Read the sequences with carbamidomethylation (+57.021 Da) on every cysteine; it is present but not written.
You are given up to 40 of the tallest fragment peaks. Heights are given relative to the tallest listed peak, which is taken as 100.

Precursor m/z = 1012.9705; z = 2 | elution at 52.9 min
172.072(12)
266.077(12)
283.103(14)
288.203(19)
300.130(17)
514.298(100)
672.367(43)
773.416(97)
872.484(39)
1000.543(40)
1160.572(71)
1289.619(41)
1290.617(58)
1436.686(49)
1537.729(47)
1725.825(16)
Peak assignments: 514.298 [y4]; 773.416 [y7]; 1160.572 [y10]; 1290.617 [y11 iso1]; 1436.686 [y12]; 1537.729 [y13]; 672.367 [y6]; 1289.619 [y11]; 1000.543 [y9]; 872.484 [y8]; 288.203 [y2]; 300.130 [b3]; 1725.825 [y15]; 283.103 [b3-NH3]; 172.072 [b2]
Call: NGQSTTFECQVTGTPEIR
Est. probability: 99%
Modifications: only the fixed ones
Chemical formula: C83H133N25O32S
Share of listed intensity explained: 98%
Cleavages seen: 12 of 17
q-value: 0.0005
From protein: Titin (Ttn, A2ASS6)
Taxon: Mus musculus
Residues the ladder does not order: N1-G2, S4-T5, G13-T14, P15-E16, I17-R18

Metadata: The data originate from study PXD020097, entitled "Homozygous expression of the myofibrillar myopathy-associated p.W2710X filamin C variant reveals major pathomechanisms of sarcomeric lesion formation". organism=Mus musculus. The study examines homozygous knock-in mice carrying the myofibrillar myopathy-associated filamin C p.W2711X truncation to uncover mechanisms of sarcomeric lesion formation. Type I and type II fibers were laser-microdissected from soleus muscle of homozygous and wild-type mice and compared by label-free spectral-counting proteomics. Enzyme used for proteolysis: trypsin. Analysis was carried out on Q Exactive.